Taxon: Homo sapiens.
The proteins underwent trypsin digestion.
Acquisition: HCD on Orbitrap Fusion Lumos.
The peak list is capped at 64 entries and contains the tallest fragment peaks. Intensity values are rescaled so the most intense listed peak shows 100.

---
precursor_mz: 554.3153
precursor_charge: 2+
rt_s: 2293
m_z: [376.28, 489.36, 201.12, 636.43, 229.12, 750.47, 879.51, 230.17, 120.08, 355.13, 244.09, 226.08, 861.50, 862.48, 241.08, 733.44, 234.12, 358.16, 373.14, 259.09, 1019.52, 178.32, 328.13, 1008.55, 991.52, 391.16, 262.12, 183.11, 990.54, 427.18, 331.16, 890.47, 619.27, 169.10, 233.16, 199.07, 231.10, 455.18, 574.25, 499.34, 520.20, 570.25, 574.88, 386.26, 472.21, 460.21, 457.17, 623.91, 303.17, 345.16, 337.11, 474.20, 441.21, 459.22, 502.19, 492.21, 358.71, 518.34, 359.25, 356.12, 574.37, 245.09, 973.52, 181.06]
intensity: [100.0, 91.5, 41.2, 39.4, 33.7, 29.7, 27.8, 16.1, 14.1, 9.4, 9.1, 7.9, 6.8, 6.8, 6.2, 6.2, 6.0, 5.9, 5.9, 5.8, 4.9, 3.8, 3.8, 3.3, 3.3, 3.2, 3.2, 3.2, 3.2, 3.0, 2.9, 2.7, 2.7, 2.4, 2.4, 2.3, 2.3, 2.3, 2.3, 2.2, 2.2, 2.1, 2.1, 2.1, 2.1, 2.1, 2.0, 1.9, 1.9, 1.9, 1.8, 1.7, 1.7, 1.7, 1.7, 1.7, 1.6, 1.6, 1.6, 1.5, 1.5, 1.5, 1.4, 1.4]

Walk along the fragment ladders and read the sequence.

The neutral mass of the precursor (m/z 554.3153, 2+) is 1106.616 Da.

y ladder (C-terminus first), start = water + proton (19.018):
y1 376.28: +357.26 = K(+229.16)
y2 489.36: +113.08 = L/I
y3 636.43: +147.07 = F
y4 750.47: +114.04 = N
y5 879.51: +129.04 = E
y6 1008.55: +129.04 = E
The last y ion falls 99.07 short of MH+, which corresponds to V

Beginning at a proton (1.007), read the b ions from the N-terminus:
b2 229.12: +228.11 = perhaps D + L/I, or E + V, or M + P (order unknown)
b3 358.16: +129.04 = E
b4 472.21: +114.05 = N
b5 619.27: +147.06 = F
Interval from the last b ion to the full peptide (MH+ less H2O): 470.34 = perhaps K(+229.16) + L/I (order unknown)

The assignment is VEENFLK(+229.16), and calculation gives its mass as 1106.617 Da. Telling L from I takes more than these masses.

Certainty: very high
Assigned peaks:
immonium F 120.08
a2 201.12
int EN-H2O 226.08
b2 229.12
tag ion 230.17
int EE-CO 231.10
int NF-CO 234.12
int EE-H2O 241.08
int EN 244.09
int EE 259.09
int NF 262.12
b3 358.16
y1-NH3 359.25
y1 376.28
int ENF 391.16
b4-NH3 455.18
b4 472.21
y2 489.36
int EENF 520.20
b5 619.27
y3 636.43
y4-NH3 733.44
y4 750.47
y5-H2O 861.50
y5-NH3 862.48
y5 879.51
y6-H2O 990.54
y6-NH3 991.52
y6 1008.55